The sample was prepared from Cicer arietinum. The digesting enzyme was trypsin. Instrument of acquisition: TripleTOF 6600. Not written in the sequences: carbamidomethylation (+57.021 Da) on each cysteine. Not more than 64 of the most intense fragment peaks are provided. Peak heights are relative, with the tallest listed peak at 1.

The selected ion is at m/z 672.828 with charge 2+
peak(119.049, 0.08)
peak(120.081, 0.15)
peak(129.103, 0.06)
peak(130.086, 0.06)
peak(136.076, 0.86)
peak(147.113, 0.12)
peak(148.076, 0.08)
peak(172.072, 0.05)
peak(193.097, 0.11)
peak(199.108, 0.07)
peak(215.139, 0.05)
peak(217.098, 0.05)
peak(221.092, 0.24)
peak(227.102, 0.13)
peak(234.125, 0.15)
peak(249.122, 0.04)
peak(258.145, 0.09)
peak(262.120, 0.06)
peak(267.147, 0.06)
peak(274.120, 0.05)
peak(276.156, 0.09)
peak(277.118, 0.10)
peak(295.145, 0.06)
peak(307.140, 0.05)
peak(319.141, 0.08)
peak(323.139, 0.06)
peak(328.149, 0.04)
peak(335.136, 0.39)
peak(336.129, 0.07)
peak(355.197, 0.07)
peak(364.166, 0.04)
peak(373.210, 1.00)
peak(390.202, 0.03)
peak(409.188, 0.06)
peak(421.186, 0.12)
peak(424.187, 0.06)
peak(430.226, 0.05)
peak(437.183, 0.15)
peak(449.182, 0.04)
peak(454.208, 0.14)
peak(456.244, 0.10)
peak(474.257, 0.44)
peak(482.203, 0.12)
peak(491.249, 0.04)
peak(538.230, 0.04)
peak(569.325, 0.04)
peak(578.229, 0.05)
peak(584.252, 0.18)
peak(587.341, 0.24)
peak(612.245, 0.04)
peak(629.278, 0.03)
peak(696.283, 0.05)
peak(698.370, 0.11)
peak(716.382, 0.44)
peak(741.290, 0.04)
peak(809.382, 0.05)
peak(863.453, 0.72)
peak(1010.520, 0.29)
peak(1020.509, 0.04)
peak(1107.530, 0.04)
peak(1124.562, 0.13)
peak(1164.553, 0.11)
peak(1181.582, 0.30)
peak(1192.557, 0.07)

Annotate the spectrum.
147.113 y1 +K, 276.156 y2 +E, 373.210 y3 +P, 474.257 y4 +T, 587.341 y5 +I, 716.382 y6 +E, 863.453 y7 +F, 1010.520 y8 +F, 1124.562 y9 +N, 1181.582 y10 +G, 221.092 b2 +YG, 335.136 b3 +N, 482.203 b4 +F, 629.278 b5 +F, 129.103 y1-H2O, 130.086 y1-NH3, 258.145 y2-H2O, 355.197 y3-H2O, 456.244 y4-H2O, 569.325 y5-H2O, 698.370 y6-H2O, 1107.530 y9-NH3, 1164.553 y10-NH3, 612.245 b5-NH3, 741.290 b6-NH3, 193.097 a2, 307.140 a3, 454.208 a4, 172.072 int GN, 199.108 int TP, 215.139 int IT, 227.102 int PE, 234.125 int NF-CO, 249.122 int FE-CO, 262.120 int NF, 267.147 int FF-CO, 277.118 int FE, 295.145 int FF, 319.141 int GNF, 328.149 int TPE, 390.202 int FEI, 409.188 int NFF, 424.187 int FFE, 491.249 int FEIT, 538.230 int NFFE, 120.081 imm. F, 136.076 imm. Y

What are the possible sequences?
#1 YGNFFEITPEK 0.99